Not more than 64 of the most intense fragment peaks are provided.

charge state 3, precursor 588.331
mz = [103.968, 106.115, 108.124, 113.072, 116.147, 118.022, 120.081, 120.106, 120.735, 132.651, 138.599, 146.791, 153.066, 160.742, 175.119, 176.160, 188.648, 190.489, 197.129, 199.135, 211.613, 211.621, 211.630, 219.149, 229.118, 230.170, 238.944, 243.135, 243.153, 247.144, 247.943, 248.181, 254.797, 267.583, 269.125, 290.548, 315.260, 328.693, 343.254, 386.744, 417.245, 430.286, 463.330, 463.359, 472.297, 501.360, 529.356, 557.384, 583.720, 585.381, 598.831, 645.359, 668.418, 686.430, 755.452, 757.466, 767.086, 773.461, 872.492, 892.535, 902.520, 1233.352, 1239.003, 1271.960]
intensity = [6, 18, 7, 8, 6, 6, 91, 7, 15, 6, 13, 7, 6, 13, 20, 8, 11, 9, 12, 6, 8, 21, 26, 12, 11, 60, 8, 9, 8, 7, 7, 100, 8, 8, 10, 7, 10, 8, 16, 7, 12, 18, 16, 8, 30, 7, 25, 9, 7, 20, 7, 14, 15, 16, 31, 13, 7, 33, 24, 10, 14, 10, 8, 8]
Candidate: [TMT6plex]-LSVLDDVFVELER
Probability correct: 99%
Modifications: a TMT 6/10/11-plex tag on the N-terminus | Elemental formula: C77[13C]4H132N17[15N]O25 | Monoisotopic mass: 1761.9716 Da | Matched intensity: 31% | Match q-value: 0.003 | Source protein: LD10183p (CG4639, Q8T0D1) | Position in protein: 163-175 | Organism: Drosophila melanogaster | Residues the ladder does not order: L4-D5, V7-F8, V9-E10, L11-E12
Interpreted peaks: 175.12 -> y1+ | 417.25 -> y3+ | 645.36 -> y5+ | 343.25 -> b1+ | 430.29 -> b2+ | 529.36 -> b3+ | 757.47 -> b5+ | 872.49 -> b6+ | 315.26 -> a1+ | 501.36 -> a3+ | 120.08 -> immonium F | 230.17 -> tag ion

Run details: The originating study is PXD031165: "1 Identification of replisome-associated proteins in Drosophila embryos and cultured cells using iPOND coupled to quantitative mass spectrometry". Organism: Drosophila melanogaster. Sample details: material: whole embryos; time: 3-5 h after egg laying (post-MZT); extract: iPOND streptavidin pull-down of EdU-labelled nascent chromatin; multiplexed conditions: EdU pulse and thymidine chase replicates. Digest: trypsin. Fragmented by HCD.